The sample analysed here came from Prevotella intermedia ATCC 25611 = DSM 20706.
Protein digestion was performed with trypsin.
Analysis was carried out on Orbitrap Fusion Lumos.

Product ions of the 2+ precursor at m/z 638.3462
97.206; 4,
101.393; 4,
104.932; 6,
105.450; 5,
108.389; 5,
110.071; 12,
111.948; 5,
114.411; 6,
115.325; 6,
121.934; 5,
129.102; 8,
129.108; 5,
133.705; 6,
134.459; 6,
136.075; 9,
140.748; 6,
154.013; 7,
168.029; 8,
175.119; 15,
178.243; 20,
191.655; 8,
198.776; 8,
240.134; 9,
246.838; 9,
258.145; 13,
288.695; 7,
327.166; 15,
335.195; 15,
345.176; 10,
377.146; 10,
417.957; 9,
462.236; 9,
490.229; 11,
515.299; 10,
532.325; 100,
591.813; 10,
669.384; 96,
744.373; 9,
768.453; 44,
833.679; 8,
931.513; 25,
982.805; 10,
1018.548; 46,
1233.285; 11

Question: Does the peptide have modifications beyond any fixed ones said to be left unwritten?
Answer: No, none.

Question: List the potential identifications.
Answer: SGLSYVHPFLR
Est. probability: 99%

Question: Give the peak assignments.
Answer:
  110.071 imm. H
  136.075 imm. Y
  175.119 y1
  240.134 b3-H2O
  258.145 b3
  327.166 b4-H2O
  335.195 y5 2+
  345.176 b4
  490.229 b5-H2O
  515.299 y4-NH3
  532.325 y4
  669.384 y5
  744.373 b7
  768.453 y6
  931.513 y7
  1018.548 y8

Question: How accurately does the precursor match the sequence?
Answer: The calculated m/z is 638.3459, so the error is +0.5 ppm.

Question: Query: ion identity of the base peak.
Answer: For m/z 532.325, the assignment is y4: the last 4 residues (PFLR), charge 1+.

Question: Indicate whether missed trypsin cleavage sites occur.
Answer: It has none.

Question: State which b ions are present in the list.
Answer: b3, b4 and b7.